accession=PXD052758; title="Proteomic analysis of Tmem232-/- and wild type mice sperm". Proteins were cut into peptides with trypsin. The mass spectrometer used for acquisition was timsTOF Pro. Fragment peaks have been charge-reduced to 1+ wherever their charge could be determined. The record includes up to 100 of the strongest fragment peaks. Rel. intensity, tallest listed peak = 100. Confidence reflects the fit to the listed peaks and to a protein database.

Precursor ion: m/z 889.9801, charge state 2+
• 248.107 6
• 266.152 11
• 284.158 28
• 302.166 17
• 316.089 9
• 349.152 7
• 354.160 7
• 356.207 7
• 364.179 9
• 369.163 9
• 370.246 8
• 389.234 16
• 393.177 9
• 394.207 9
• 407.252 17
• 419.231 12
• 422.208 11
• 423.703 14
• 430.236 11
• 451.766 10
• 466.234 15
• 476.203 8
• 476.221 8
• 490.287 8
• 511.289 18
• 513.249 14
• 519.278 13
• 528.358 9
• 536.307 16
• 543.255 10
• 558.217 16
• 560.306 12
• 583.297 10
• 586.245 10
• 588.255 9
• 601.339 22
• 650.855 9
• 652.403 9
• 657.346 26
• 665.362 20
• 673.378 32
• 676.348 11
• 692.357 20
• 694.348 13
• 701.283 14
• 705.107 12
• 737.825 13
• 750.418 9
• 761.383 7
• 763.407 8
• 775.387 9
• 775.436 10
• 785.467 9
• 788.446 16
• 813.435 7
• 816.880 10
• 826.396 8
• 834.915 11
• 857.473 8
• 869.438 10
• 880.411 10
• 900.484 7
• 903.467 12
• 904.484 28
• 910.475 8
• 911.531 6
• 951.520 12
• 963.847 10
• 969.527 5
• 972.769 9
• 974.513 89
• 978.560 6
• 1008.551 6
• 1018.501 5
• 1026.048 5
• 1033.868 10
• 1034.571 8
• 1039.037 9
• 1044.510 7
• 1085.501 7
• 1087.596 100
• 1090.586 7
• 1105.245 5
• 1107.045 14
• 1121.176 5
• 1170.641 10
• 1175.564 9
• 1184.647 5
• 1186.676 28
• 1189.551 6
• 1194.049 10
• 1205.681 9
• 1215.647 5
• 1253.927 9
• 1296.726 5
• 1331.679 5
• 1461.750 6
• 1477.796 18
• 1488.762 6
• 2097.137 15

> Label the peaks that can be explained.
b3-H2O (284.158); b3 (302.166); y3 (389.234); y5 (560.306); y6 (673.378); b6 (692.357); y8 (903.467); y9 (974.513); y10 (1087.596); y11 (1186.676); y12-H2O (1296.726); y13 (1477.796)

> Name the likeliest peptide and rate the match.
TTVYQVLAETLGNLEK (prob. 99%)

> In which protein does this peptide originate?
Dynein, axonemal, heavy chain 6 (Dnah6, E9Q0B6), residues 1755 to 1770.